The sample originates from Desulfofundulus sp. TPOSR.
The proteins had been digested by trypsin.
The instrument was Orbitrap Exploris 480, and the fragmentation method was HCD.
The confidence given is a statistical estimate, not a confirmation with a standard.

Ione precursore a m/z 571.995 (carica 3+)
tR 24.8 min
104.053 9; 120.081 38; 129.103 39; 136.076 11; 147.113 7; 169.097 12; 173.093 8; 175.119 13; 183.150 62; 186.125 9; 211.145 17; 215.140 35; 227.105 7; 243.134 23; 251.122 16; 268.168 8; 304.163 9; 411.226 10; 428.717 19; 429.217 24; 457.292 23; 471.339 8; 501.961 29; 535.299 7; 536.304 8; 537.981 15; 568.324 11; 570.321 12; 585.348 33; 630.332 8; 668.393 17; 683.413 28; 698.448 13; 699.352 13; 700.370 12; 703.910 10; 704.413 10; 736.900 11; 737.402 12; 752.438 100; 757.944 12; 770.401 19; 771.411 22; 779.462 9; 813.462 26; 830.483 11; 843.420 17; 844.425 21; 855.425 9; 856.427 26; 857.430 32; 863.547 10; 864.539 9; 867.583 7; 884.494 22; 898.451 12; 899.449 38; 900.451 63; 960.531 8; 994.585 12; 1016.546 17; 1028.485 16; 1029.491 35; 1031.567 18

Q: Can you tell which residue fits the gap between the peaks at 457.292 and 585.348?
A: Observed difference: 128.056. Matching residue: glutamine (Q). Residue mass: 128.059.

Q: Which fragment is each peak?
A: immonium F at 120.08; y1-H2O at 129.10; y1 at 147.11; y4 at 457.29; y5-NH3 at 568.32; b6 at 570.32; y5 at 585.35; b7 at 683.41; y14^2 at 736.90; y14^2 iso1 at 737.40; y7 at 813.46; b8 at 830.48; y8 at 884.49; b10 at 1016.55; y9 at 1031.57

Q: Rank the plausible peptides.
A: KLAEAGIFADIQGRPK, confident, 99%